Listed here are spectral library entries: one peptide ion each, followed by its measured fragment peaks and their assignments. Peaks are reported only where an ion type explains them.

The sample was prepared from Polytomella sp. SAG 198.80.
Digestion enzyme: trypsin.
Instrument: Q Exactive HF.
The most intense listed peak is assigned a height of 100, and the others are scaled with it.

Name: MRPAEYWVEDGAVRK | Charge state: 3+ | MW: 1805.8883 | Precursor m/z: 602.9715
| m/z | INTENSITY | assignment |
| --- | --- | --- |
| 129.102 | 8 | y1-H2O |
| 136.076 | 6 | immonium Y |
| 147.113 | 6 | y1 |
| 159.091 | 12 | immonium W |
| 201.123 | 4 | VE-CO internal |
| 228.134 | 3 | GAV internal |
| 229.117 | 2 | VE internal |
| 271.122 | 2 | b2-NH3 |
| 288.150 | 2 | b2 |
| 298.138 | 3 | PAE internal |
| 303.212 | 2 | y2 |
| 343.160 | 3 | DGAV internal |
| 350.147 | 1 | YW internal |
| 378.702 | 2 | y7-H2O²⁺ |
| 513.319 | 2 | y5-NH3 |
| 530.339 | 33 | y5 |
| 557.282 | 10 | a5 |
| 585.276 | 48 | b5 |
| 645.367 | 36 | y6 |
| 748.344 | 77 | b6 |
| 756.392 | 14 | y7-H2O |
| 774.410 | 87 | y7 |
| 873.470 | 50 | y8 |
| 906.429 | 68 | a7 |
| 934.423 | 100 | b7 |
| 1005.493 | 29 | a8 |
| 1033.485 | 21 | b8 |
END
Probability: 99%

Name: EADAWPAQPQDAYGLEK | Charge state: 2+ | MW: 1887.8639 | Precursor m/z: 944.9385
| m/z | INTENSITY | assignment |
| --- | --- | --- |
| 159.091 | 1 | immonium W |
| 297.154 | 4 | PAQ internal |
| 298.103 | 4 | b3-H2O |
| 316.113 | 4 | b3 |
| 341.143 | 3 | PQD internal |
| 359.155 | 1 | a4 |
| 369.140 | 2 | b4-H2O |
| 387.151 | 3 | b4 |
| 412.180 | 2 | PQDA internal |
| 446.259 | 4 | y4 |
| 545.232 | 4 | a5 |
| 555.220 | 2 | b5-H2O |
| 573.225 | 4 | b5 |
| 575.246 | 1 | PQDAY internal |
| 609.322 | 5 | y5 |
| 637.292 | 2 | PAQPQD internal |
| 680.361 | 9 | y6 |
| 795.379 | 7 | y7 |
| 906.415 | 2 | y8-NH3 |
| 1002.484 | 3 | y9-H2O |
| 1020.497 | 77 | y9 |
| 1131.525 | 11 | y10-NH3 |
| 1219.590 | 9 | y11 |
| 1316.644 | 100 | y12 |
END
Probability: 99%

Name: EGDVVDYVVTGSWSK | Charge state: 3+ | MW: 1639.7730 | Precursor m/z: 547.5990
| m/z | INTENSITY | assignment |
| --- | --- | --- |
| 129.102 | 5 | y1-H2O |
| 136.076 | 12 | immonium Y |
| 147.113 | 4 | y1 |
| 159.091 | 8 | immonium W |
| 173.128 | 7 | VT-CO internal |
| 201.123 | 6 | VT internal |
| 234.144 | 9 | y2 |
| 251.102 | 3 | DY-CO internal |
| 263.138 | 2 | YV internal |
| 272.123 | 2 | GDV internal |
| 274.119 | 2 | SW internal |
| 279.097 | 5 | DY internal |
| 284.088 | 7 | b3-H2O |
| 302.098 | 6 | b3 |
| 314.170 | 3 | DVV internal |
| 345.178 | 2 | VTGS internal |
| 373.170 | 3 | a4 |
| 378.166 | 7 | VDY internal |
| 383.154 | 14 | b4-H2O |
| 401.166 | 6 | b4 |
| 420.222 | 12 | y3 |
| 482.223 | 13 | b5-H2O |
| 500.234 | 6 | b5 |
| 507.254 | 8 | y4 |
| 564.276 | 54 | y5 |
| 597.248 | 13 | b6-H2O |
| 615.260 | 9 | b6 |
| 647.315 | 9 | y6-H2O |
| 665.324 | 100 | y6 |
| 746.380 | 19 | y7-H2O |
| 764.394 | 83 | y7 |
| 863.457 | 31 | y8 |
END
Probability: 99%